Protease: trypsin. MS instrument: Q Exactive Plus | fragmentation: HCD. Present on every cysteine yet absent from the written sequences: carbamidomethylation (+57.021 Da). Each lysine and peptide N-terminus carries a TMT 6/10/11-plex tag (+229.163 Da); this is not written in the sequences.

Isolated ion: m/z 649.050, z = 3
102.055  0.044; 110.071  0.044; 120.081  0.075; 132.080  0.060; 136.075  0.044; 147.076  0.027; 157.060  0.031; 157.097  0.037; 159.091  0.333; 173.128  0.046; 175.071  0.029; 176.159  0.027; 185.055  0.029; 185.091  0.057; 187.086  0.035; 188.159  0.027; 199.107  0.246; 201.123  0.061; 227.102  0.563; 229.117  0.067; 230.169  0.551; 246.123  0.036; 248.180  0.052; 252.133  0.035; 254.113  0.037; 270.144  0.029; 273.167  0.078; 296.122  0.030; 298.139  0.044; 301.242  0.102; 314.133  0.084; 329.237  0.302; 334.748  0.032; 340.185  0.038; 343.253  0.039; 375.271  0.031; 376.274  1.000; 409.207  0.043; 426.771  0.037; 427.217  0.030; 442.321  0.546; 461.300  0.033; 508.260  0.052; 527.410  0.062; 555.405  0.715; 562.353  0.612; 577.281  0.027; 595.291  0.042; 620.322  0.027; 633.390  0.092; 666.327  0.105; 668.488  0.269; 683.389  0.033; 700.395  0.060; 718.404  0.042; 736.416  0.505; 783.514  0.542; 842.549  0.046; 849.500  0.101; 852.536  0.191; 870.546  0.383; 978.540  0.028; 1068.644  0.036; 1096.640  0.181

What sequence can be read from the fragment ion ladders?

Taking the precursor at m/z 649.050 with its charge of 3+, we get a neutral mass of 1944.128 Da.

y ladder from the C-terminus, baseline water + proton = 19.018:
y1 376.274: +357.256 = K(+229.16)
y2 562.353: +186.079 = W
y4 736.416: +174.063 = a gap consistent with S + S
y5 849.500: +113.084 = L/I
y6 978.540: +129.040 = E
Last y ion to whole peptide (MH+): 966.60 = a stretch that the mass alone does not identify

The b series is read from the N-terminus and starts from a proton (1.007):
b1 329.237: +328.230 = V with the terminal +229.16
b2 442.321: +113.084 = L/I
b3 555.405: +113.084 = L/I
b4 668.488: +113.083 = L/I
b5 783.514: +115.026 = D
b6 870.546: +87.032 = S
b8 1096.640: +226.094 = possibly E + P

b 870.546 plus y 978.540 differs from the neutral mass plus two protons by 97.06 = P

Putting the steps together: VLLLDSPEL[174.063]WK. This is not a full sequence. Mass does not tell L from I, so L stands for either.

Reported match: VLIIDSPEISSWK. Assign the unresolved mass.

SS accounts for the 174.063 gap (calc. 174.064).
Whole peptide: calculated 1944.134 Da, measured 1944.128.

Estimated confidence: 0.99
What each peak is: 102.055 is E immonium; 147.076 is internal SS-28; 157.060 is internal SS-18; 157.097 is internal SP-28; 159.091 is W immonium; 173.128 is internal IS-28; 175.071 is internal SS; 185.091 is internal SP; 199.107 is internal PE-28; 201.123 is internal IS; 227.102 is internal PE; 229.117 is internal ID; 230.169 is cleaved tag; 273.167 is y2-17^2+; 296.122 is internal SPE-18; 301.242 is a1; 314.133 is internal SPE; 329.237 is b1; 340.185 is internal PEI; 376.274 is y1; 427.217 is internal SPEI; 442.321 is b2; 527.410 is a3; 555.405 is b3; 562.353 is y2; 668.488 is b4; 718.404 is y4-18; 736.416 is y4; 783.514 is b5; 842.549 is a6; 849.500 is y5; 852.536 is b6-18; 870.546 is b6; 978.540 is y6; 1068.644 is a8; 1096.640 is b8